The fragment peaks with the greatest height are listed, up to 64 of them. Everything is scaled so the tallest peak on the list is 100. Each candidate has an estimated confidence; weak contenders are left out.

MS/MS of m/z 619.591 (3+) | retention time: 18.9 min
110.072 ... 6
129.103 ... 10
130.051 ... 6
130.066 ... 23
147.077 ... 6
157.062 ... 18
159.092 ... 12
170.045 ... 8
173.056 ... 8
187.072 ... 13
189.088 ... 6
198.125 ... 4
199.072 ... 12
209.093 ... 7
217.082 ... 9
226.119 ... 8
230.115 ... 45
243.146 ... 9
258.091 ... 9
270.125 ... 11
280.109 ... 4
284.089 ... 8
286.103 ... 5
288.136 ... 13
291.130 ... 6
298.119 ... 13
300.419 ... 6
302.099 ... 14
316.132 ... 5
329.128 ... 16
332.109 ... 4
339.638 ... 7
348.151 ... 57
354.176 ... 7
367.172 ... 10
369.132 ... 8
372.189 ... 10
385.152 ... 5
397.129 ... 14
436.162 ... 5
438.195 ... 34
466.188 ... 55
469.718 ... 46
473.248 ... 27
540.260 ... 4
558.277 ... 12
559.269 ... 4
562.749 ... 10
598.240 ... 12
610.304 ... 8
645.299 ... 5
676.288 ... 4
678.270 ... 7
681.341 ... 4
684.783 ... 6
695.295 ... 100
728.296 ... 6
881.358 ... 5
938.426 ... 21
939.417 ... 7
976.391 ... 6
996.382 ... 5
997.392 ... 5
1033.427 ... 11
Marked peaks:
ion	m/z
imm. H	110.072
imm. W	159.092
b2-NH3	226.119
y2	230.115
b2	243.146
EDG-H2O internal	284.089
EDG internal	302.099
PC[Carbamidomethyl]A internal	329.128
SED internal	332.109
y6-NH3^2+	339.638
y6^2+	348.151
b3-H2O	354.176
y3	367.172
C[Carbamidomethyl]AH internal	369.132
b3	372.189
PC[Carbamidomethyl]AH internal	466.188
b4-H2O	540.260
b4	558.277
y5	598.240
b5	645.299
y6-NH3	678.270
y6	695.295
y8	881.358
b8	976.391
y9	996.382
y9 isotope	997.392
b9	1033.427
Suggested sequence: NKEWSSEDGEPC[Carbamidomethyl]AHPN, probability 99%
Monoisotopic mass: 1855.7431 Da
Source protein: Phosphoenolpyruvate carboxykinase, cytosolic [GTP] (PCK1, P35558)
Taxon: Homo sapiens
Observed mass: 1855.751 Da
Residues the ladder does not order: N1-K2, S6-E7, C12-A13, P15-N16

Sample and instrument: Material from Homo sapiens was analysed. The protein sample was treated with trypsin for digestion. MS2 spectra: HCD, acquired on Q Exactive.